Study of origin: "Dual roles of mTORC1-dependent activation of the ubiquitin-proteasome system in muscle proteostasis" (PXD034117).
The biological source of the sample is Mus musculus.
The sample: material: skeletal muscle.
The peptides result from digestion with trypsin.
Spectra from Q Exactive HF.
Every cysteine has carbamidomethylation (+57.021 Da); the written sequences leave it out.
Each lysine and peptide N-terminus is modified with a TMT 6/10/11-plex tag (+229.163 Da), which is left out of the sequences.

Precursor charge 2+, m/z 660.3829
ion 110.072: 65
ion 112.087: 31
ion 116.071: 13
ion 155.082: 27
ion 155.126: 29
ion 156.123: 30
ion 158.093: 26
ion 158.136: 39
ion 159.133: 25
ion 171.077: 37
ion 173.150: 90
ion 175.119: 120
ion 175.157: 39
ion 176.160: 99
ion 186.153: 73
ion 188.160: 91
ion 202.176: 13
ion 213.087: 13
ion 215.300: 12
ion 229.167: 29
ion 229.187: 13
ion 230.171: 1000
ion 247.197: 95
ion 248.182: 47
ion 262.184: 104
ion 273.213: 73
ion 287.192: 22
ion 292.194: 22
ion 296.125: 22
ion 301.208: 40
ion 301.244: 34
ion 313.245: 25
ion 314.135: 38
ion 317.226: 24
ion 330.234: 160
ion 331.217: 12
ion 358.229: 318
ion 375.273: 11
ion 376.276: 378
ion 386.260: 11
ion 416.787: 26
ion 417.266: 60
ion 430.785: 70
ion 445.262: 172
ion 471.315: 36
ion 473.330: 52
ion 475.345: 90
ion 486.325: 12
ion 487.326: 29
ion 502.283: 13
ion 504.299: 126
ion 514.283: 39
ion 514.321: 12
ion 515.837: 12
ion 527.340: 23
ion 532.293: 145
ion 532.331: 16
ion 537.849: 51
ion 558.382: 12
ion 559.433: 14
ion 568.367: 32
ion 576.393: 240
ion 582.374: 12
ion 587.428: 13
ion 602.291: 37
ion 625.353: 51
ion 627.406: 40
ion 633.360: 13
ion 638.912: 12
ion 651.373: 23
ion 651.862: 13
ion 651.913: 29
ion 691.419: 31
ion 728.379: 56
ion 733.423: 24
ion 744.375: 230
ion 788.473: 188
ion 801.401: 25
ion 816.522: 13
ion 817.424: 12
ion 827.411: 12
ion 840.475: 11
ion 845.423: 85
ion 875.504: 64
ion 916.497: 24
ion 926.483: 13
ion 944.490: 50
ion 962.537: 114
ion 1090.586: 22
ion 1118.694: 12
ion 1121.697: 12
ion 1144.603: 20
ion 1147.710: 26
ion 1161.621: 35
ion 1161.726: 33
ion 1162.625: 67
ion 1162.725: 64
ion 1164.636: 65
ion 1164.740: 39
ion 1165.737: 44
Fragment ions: 213.087 -> int PD | 230.171 -> whole tag | 296.125 -> int PDT-H2O | 314.135 -> int PDT | 330.234 -> a1+ | 358.229 -> b1+ | 376.276 -> y1+ | 417.266 -> a2+ | 445.262 -> b2+ | 475.345 -> y2+ | 504.299 -> a3+ | 514.283 -> b3-H2O+ | 532.293 -> b3+ | 558.382 -> y3-H2O+ | 576.393 -> y3+ | 651.373 -> precursor-H2O++ | 691.419 -> y4+ | 744.375 -> b5+ | 788.473 -> y5+ | 817.424 -> a6+ | 827.411 -> b6-H2O+ | 845.423 -> b6+ | 875.504 -> y6+ | 916.497 -> a7+ | 926.483 -> b7-H2O+ | 944.490 -> b7+ | 962.537 -> y7+
Proposed sequence: QSSPDTVK
Probability: 0.99
Chemical formula: C51[13C]8H100N12[15N]2O19
Precursor error: +1.1 ppm
Explained intensity: 58%
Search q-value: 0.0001
Organism: Mus musculus
Observed mass: 1318.751 Da